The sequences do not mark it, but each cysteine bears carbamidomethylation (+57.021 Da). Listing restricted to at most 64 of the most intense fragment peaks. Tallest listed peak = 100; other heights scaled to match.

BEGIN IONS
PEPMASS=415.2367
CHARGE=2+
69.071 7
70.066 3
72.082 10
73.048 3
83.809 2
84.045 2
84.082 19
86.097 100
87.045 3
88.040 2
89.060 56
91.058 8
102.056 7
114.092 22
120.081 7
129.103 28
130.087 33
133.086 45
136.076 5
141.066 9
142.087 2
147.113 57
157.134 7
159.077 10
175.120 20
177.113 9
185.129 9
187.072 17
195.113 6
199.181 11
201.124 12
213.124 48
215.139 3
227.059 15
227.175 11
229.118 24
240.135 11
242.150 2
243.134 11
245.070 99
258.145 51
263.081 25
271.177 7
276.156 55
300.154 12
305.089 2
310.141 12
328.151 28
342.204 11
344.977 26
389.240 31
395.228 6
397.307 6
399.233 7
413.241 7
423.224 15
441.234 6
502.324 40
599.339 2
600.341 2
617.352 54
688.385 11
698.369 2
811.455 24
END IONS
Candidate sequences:
1) [Formyl]-LADLIEK | likely, 80%
Annotation: 86.097 (L/I immonium); 147.113 (y1); 276.156 (y2); 617.352 (y5); 258.145 (y2-H2O); 213.124 (b2); 502.324 (y4); 130.087 (y1-NH3); 389.240 (y3); 129.103 (y1-H2O); 328.151 (b3); 229.118 (int. DL); 114.092 (a1); 84.082 (K-NH3 immonium); 187.072 (int. AD); 423.224 (b4-H2O); 300.154 (a3); 310.141 (b3-H2O); 201.124 (int. DL-CO); 342.204 (int. DLI); 688.385 (y6); 199.181 (int. LI-CO); 227.175 (int. LI); 243.134 (int. IE); 159.077 (int. AD-CO); 185.129 (a2); 102.056 (E immonium); 413.241 (a4); 195.113 (b2-H2O); 441.234 (b4); 215.139 (int. IE-CO); 84.045 (E-H2O immonium); 142.087 (b1); 88.040 (D immonium); 599.339 (y5-H2O)

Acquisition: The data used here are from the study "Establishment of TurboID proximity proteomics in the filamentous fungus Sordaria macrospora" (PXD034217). Taxon: Sordaria macrospora. Sample conditions: material: mycelium; medium: Sordaria Westergaard's medium with 50 nM biotin and 40 mg/L arginine; time: 4 days growth; treatment: biotin boost 10 µM, 30 min; extract: biotin affinity purification (Strep-Tactin). Proteins were proteolysed with trypsin. The measurements were made on Q Exactive HF. Fragment peaks have been charge-reduced to 1+ wherever their charge could be determined.